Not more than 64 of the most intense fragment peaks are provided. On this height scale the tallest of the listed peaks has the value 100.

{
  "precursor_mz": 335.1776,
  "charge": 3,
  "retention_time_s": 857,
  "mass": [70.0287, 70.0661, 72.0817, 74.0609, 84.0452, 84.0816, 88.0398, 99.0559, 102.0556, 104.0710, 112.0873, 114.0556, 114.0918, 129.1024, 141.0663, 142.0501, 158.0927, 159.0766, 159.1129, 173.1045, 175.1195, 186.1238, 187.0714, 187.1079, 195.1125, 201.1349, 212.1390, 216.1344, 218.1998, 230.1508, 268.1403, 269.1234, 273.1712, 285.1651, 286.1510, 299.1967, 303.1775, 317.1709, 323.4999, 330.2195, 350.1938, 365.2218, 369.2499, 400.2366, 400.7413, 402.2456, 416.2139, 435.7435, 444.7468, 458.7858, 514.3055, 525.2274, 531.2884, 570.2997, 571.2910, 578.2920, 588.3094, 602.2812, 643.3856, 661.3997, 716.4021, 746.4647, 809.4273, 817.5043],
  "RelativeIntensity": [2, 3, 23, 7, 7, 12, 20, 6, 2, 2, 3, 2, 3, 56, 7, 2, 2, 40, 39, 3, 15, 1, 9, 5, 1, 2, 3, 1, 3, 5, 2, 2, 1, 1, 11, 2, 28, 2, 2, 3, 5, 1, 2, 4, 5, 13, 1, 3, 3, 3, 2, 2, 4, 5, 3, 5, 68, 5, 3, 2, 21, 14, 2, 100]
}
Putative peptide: DATKGEVQR
Certainty: 99%
Modifications: none | Theoretical neutral mass: 1002.5094 Da | Precursor mass error: +1.5 ppm | Matched intensity: 52% | Protein: Developmentally-regulated GTP-binding protein 2 (DRG2, P55039) | Position in protein: 148-156 | Organism: Homo sapiens
Fragment annotation:
| m/z | ion |
|---|---|
| 175.1195 | y1 +R |
| 303.1775 | y2 +Q |
| 402.2456 | y3 +V |
| 531.2884 | y4 +E |
| 588.3094 | y5 +G |
| 716.4021 | y6 +K |
| 444.7468 | y8++ +AT |
| 187.0714 | b2 +DA |
| 416.2139 | b4 +TK |
| 602.2812 | b6 +GE |
| 158.0927 | y1-NH3 |
| 285.1651 | y2-H2O |
| 286.1510 | y2-NH3 |
| 570.2997 | y5-H2O |
| 350.1938 | y6-NH3++ |
| 435.7435 | y8-H2O++ |
| 88.0398 | a1 |
| 159.0766 | a2 |
| 186.1238 | int. KG |
| 212.1390 | int. TK-H2O |
| 230.1508 | int. TK |
| 72.0817 | V immonium |
| 74.0609 | T immonium |
| 84.0452 | E-H2O immonium |
| 84.0816 | K-NH3 immonium |
| 102.0556 | E immonium |
| 112.0873 | R-NH3 immonium |

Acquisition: This one is from Homo sapiens. The sample: extract: MHC class I immunoprecipitated peptides. The samples were not digested with a protease. The instrument was orbitrap.